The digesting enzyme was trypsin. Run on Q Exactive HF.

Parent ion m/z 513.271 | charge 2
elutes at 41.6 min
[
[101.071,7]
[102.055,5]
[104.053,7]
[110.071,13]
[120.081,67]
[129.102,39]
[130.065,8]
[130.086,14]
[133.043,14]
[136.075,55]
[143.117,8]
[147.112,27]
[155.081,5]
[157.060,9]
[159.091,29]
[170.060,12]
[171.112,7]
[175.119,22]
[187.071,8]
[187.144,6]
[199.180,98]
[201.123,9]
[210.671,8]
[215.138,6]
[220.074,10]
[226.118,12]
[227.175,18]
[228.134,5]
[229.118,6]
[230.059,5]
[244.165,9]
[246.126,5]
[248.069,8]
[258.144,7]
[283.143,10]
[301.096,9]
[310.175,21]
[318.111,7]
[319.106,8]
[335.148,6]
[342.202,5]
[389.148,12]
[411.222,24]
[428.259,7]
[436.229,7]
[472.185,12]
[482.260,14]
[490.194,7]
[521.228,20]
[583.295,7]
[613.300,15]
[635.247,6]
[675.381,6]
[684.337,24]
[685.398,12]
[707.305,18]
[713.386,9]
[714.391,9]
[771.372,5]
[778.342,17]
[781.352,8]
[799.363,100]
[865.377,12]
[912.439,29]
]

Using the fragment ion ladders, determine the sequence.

The precursor m/z of 513.271 at charge 2+ translates to a neutral mass of 1024.527 Da.

With water plus a proton (19.018) as the starting point, the y ladder from the C-terminus reads:
y1 147.112: +128.094 = K
y2 310.175: +163.063 = Y
y3 411.222: +101.047 = T
y4 482.260: +71.038 = A
y5 613.300: +131.040 = M
y6 684.337: +71.037 = A
y7 799.363: +115.026 = D
y8 912.439: +113.076 = L/I
Last y ion to whole peptide (MH+): 113.10 = L/I

b ions in order from the N-terminus, measured from a proton (1.007):
b2 227.175: +226.168 = tentatively L/I + L/I
b3 342.202: +115.027 = D

The peptide matched here is LLDAMATYK; its mass is calculated as 1024.526 Da. Caveat: nothing in these steps tells L from I.

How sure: very strong, 99%
Identified fragments: 104.05 is imm M, 129.10 is y1-H2O, 130.09 is y1-NH3, 136.08 is imm Y, 147.11 is y1, 187.07 is int. DA, 199.18 is a2, 201.12 is int. LD-CO, 227.18 is b2, 229.12 is int. LD, 310.18 is y2, 318.11 is int. DAM, 342.20 is b3, 389.15 is int. DAMA, 411.22 is y3, 482.26 is y4, 613.30 is y5, 684.34 is y6, 781.35 is y7-H2O, 799.36 is y7, 912.44 is y8